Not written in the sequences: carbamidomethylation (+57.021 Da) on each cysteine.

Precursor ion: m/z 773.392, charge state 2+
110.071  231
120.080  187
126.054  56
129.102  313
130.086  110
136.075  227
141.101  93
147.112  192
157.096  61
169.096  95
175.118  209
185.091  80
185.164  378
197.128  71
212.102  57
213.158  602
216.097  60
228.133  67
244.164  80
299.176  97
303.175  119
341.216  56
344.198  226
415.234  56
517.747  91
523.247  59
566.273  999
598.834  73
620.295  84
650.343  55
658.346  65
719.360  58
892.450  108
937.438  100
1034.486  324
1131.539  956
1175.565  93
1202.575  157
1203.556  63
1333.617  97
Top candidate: VLMAPPSMVSTEQR, 99%
Formula: C65H112N18O21S2 | Theoretical neutral mass: 1544.7691 Da | Explained intensity: 67% | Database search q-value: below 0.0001 | Protein: Exportin-4 (XPO4, A0A671UI62) | Residues: 20-33 | Organism: Sparus aurata | Neutral mass: 1544.769 Da
What each peak is: {"141.101": "internal-AP-CO", "157.096": "internal-PS-CO", "169.096": "internal-AP", "175.118": "y1", "185.091": "internal-PS", "185.164": "a2", "213.158": "b2", "303.175": "y2", "344.198": "b3", "415.234": "b4", "517.747": "y9++", "566.273": "y10++", "620.295": "y5", "719.360": "y6", "937.438": "y8", "1034.486": "y9", "1131.539": "y10", "1202.575": "y11", "1333.617": "y12"}

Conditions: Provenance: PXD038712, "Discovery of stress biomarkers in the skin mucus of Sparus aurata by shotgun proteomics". Sample from Sparus aurata. Sample conditions: material: skin mucus; treatment: hypoxia. The enzyme used for digestion was trypsin. Note that the instrument was Q Exactive.